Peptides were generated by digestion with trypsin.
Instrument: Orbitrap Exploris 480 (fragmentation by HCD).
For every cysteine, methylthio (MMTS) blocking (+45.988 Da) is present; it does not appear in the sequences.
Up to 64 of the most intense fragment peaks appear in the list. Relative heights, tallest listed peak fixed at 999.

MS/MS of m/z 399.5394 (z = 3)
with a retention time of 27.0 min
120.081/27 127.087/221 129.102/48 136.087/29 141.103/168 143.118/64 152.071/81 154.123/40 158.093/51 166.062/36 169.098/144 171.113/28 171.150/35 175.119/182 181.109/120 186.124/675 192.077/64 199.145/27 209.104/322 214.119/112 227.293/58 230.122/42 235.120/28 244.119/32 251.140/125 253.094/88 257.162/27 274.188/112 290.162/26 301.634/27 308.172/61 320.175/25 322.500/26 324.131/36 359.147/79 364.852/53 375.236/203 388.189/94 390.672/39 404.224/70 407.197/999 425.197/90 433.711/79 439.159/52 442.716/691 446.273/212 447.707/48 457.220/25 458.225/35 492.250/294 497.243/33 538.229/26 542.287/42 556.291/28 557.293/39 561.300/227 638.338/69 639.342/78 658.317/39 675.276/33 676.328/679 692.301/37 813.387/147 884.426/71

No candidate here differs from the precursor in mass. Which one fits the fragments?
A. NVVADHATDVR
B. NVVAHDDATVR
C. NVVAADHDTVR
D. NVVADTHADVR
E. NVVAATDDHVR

Candidate B.

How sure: 0.99
Fragment ions: y7++ 407.197 | y8++ 442.716 | y6 676.328 | a2 186.124 | internal AH 209.104 | y9++ 492.250 | y5 561.300 | y4 446.273 | y3 375.236 | y1 175.119 | y7 813.387 | internal AH-CO 181.109 | b2 214.119 | y2 274.188 | internal HD 253.094 | y8-H2O++ 433.711 | y8 884.426 | internal VA-CO 143.118 | internal VAH 308.172 | internal AHDD 439.159 | y1-NH3 158.093 | y6-H2O 658.317 | internal AHD 324.131 | internal VV-CO 171.150 | internal VA 171.113 | y2-NH3 257.162 | internal VV 199.145